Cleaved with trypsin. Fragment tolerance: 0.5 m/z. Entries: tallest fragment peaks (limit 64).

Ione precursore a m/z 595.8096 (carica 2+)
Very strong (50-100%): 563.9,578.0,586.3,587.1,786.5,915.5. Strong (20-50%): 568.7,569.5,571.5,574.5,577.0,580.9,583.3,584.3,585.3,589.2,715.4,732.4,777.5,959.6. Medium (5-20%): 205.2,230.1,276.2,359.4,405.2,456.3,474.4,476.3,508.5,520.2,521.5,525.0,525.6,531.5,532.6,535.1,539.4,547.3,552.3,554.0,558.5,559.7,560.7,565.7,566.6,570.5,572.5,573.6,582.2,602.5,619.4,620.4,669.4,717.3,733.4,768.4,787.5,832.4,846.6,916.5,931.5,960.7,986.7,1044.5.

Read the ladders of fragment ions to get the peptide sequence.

The precursor ion (m/z 595.8096, charge 2+) has a neutral mass of 1189.605 Da.

y-ion series, C-terminus onward, starting at 19.018 (water plus a proton):
y? 359.4: +340.4 = residues left unassigned
y? 474.4: +115.0 = D
y? 602.5: +128.1 = K/Q
y? 715.4: +112.9 = L/I
y? 786.5: +71.1 = A
y? 915.5: +129.0 = E
y? 986.7: +71.2 = A
From the final y ion to the full peptide (MH+): 203.9 = a gap that fits C + T, or F + G, or G + M(+15.99) (order open)

b series, read from the N-terminus, starting from a proton (1.007):
b2 205.2: +204.2 = a gap that fits C + T, or F + G, or G + M(+15.99) (order open)
b3 276.2: +71.0 = A
b4 405.2: +129.0 = E
b5 476.3: +71.1 = A
b6 589.2: +112.9 = L/I
b7 717.3: +128.1 = K/Q
b8 832.4: +115.1 = D
b9 931.5: +99.1 = V
b10 1044.5: +113.0 = L/I
The whole peptide (MH+ - H2O) lies 128.1 above the last b ion, matching K/Q

What the steps support is [gap 204.2]AEAL(K/Q)DVL(K/Q); they leave the rest open. Leu and Ile weigh the same, so both are written L.

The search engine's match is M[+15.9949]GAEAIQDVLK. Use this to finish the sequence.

204.2 = M[+15.9949]G (calculated 204.057)
The whole peptide comes to 1189.601 Da, against 1189.605 measured.

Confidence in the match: confident, 99%
Fragment ions:
mz,ion
205.2,b2
276.2,b3
359.4,y3
405.2,b4
474.4,y4
476.3,b5
587.1,p-H2O²⁺
589.2,b6
602.5,y5
715.4,y6
717.3,b7
786.5,y7
787.5,y7 isotope
832.4,b8
915.5,y8
916.5,y8 isotope
931.5,b9
986.7,y9
1044.5,b10